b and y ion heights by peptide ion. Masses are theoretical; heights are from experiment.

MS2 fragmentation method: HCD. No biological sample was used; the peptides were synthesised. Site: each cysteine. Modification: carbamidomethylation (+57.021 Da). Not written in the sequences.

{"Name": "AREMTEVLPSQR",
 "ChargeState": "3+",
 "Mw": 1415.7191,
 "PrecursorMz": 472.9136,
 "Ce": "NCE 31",
 "mz": [175.119, 228.146, 244.135, 295.142, 300.677, 303.178, 357.188, 359.663, 390.210, 409.197, 465.256, 487.262, 589.276, 600.346, 673.348, 699.415, 718.319, 817.387, 828.457, 930.471],
 "rel_int": [64, 6, 199, 14, 22, 17, 6, 13, 102, 9, 4, 999, 36, 112, 8, 33, 515, 381, 7, 44],
 "ann": ["y1", "b2", "y4^2", "b5^2", "y5^2", "y2", "b3", "b6^2", "y3", "b7^2", "y8^2", "y4", "b5", "y5", "y11^2", "y6", "b6", "b7", "y7", "b8"]}

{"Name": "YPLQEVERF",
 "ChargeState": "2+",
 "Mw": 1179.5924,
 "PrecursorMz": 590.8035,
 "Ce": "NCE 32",
 "mz": [166.086, 261.123, 322.187, 374.207, 404.203, 451.230, 460.745, 502.266, 508.264, 509.272, 550.298, 679.341, 807.400, 920.484, 1017.536],
 "rel_int": [44, 258, 95, 72, 24, 99, 39, 57, 41, 853, 216, 463, 999, 893, 326],
 "ann": ["y1", "b2", "y2", "b3", "y6^2", "y3", "y7^2", "b4", "b8^2", "y8^2", "y4", "y5", "y6", "y7", "y8"]}

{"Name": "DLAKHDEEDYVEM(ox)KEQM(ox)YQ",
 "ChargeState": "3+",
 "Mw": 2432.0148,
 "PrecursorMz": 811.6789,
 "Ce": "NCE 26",
 "mz": [147.076, 229.118, 300.155, 310.140, 457.175, 469.714, 495.207, 527.228, 559.728, 585.234, 608.759, 609.263, 658.294, 680.336, 722.815, 796.333, 809.379, 842.371, 860.380, 924.901, 938.421, 988.931, 989.407, 1053.448, 1062.448, 1118.449, 1143.980, 1216.512, 1217.518, 1315.580],
 "rel_int": [952, 184, 58, 849, 211, 109, 73, 695, 101, 44, 999, 357, 552, 64, 248, 127, 101, 280, 124, 191, 124, 324, 548, 477, 563, 449, 276, 267, 221, 154],
 "ann": ["y1", "b2", "b3", "y2", "y3", "b8^2", "y7^2", "b9^2", "y8^2", "y4", "b10^2", "y9^2", "b11^2", "b6", "b12^2", "b13^2", "b7", "y6", "b14^2", "b15^2", "b8", "b16^2", "y7", "b9", "b17^2", "y8", "b18^2", "b10", "y9", "b11"]}

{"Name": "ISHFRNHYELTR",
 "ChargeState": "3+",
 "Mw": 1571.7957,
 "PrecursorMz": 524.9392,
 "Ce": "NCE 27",
 "mz": [175.119, 201.123, 321.180, 338.182, 341.182, 389.251, 409.711, 446.730, 466.733, 518.293, 528.262, 544.783, 592.783, 618.318, 649.325, 681.357, 686.847, 730.363, 755.395, 892.454],
 "rel_int": [139, 190, 38, 166, 76, 142, 104, 350, 38, 473, 253, 215, 126, 996, 58, 357, 984, 999, 88, 109],
 "ann": ["y1", "b2", "b5^2", "b3", "y5^2", "y3", "y6^2", "b7^2", "y7^2", "y4", "b8^2", "y8^2", "b9^2", "y9^2", "b10^2", "y5", "y10^2", "y11^2", "b6", "b7"]}

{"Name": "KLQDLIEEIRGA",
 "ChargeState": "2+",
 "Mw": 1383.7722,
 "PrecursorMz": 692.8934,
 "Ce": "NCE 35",
 "mz": [147.076, 242.186, 303.178, 356.224, 370.245, 394.219, 416.262, 485.266, 485.272, 545.304, 572.304, 598.356, 619.859, 628.846, 648.370, 674.347, 711.440, 787.431, 840.483, 900.515, 969.525, 1015.542, 1082.609, 1143.600, 1256.684],
 "rel_int": [46, 464, 274, 22, 359, 10, 965, 393, 393, 467, 32, 185, 104, 10, 19, 999, 95, 875, 39, 777, 66, 768, 19, 849, 250],
 "ann": ["y2", "b2", "y3", "b6^2", "b3", "y7^2", "y4", "b8^2", "b4", "y5", "y10^2", "b5", "b10^2", "y11^2", "b11^2", "y6", "b6", "y7", "b7", "y8", "b8", "y9", "b9", "y10", "y11"]}

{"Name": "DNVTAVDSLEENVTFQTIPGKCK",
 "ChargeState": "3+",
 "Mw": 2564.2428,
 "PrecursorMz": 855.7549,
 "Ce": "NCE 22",
 "mz": [230.077, 329.146, 430.193, 501.230, 589.313, 600.299, 696.869, 825.911, 882.453, 925.969, 983.483, 1033.017, 1068.536, 1119.060, 1168.594],
 "rel_int": [479, 230, 134, 112, 105, 91, 31, 93, 66, 66, 586, 477, 460, 999, 115],
 "ann": ["b2", "b3", "b4", "b5", "y5", "b6", "y12^2", "y14^2", "y15^2", "y16^2", "y17^2", "y18^2", "y19^2", "y20^2", "y21^2"]}

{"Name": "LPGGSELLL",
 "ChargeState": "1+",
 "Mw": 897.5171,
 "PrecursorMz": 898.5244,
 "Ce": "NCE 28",
 "mz": [211.144, 245.186, 268.166, 325.187, 358.270, 412.219, 541.262, 654.346, 688.388, 767.430, 785.440],
 "rel_int": [46, 19, 11, 38, 8, 65, 581, 999, 21, 733, 412],
 "ann": ["b2", "y2", "b3", "b4", "y3", "b5", "b6", "b7", "y7", "b8", "y8"]}

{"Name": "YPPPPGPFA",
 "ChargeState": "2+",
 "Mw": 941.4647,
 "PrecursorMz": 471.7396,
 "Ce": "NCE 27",
 "mz": [237.123, 261.123, 334.176, 358.176, 455.229, 488.250, 585.303, 609.303, 682.356, 706.356, 853.424],
 "rel_int": [44, 63, 59, 42, 50, 65, 58, 999, 73, 44, 97],
 "ann": ["y2", "b2", "y3", "b3", "b4", "y5", "y6", "b6", "y7", "b7", "b8"]}

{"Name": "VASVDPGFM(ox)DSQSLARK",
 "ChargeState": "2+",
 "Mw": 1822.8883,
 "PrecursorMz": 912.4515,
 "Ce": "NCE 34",
 "mz": [147.113, 171.113, 258.145, 374.251, 472.240, 487.335, 574.367, 599.798, 628.309, 676.835, 702.426, 789.458, 904.485, 1051.520, 1255.610, 1352.663, 1467.690],
 "rel_int": [76, 245, 234, 70, 44, 49, 100, 56, 66, 999, 67, 364, 200, 99, 135, 391, 57],
 "ann": ["y1", "b2", "b3", "y3", "b5", "y4", "y5", "y10^2", "y11^2", "y12^2", "y6", "y7", "y8", "y9", "y11", "y12", "y13"]}

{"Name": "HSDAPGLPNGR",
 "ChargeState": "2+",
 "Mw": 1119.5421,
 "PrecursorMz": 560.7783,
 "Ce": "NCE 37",
 "mz": [175.119, 225.098, 232.140, 340.125, 346.183, 355.701, 411.162, 443.236, 508.215, 556.320, 565.237, 613.342, 678.321, 710.394, 781.432, 896.458, 983.490],
 "rel_int": [89, 558, 42, 330, 15, 42, 206, 302, 6, 42, 19, 128, 47, 942, 999, 401, 634],
 "ann": ["y1", "b2", "y2", "b3", "y3", "y7^2", "b4", "y4", "b5", "y5", "b6", "y6", "b7", "y7", "y8", "y9", "y10"]}

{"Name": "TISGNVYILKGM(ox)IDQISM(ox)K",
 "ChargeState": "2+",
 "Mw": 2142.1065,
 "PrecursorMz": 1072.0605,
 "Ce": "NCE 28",
 "mz": [147.113, 381.180, 473.235, 572.304, 622.323, 648.339, 737.350, 825.432, 964.995, 1054.491, 1182.586, 1295.670, 1571.817],
 "rel_int": [70, 740, 176, 167, 358, 97, 119, 329, 608, 999, 149, 318, 179],
 "ann": ["y1", "y3", "b5", "b6", "y5", "y11^2", "y6", "b15^2", "y17^2", "y9", "y10", "y11", "y13"]}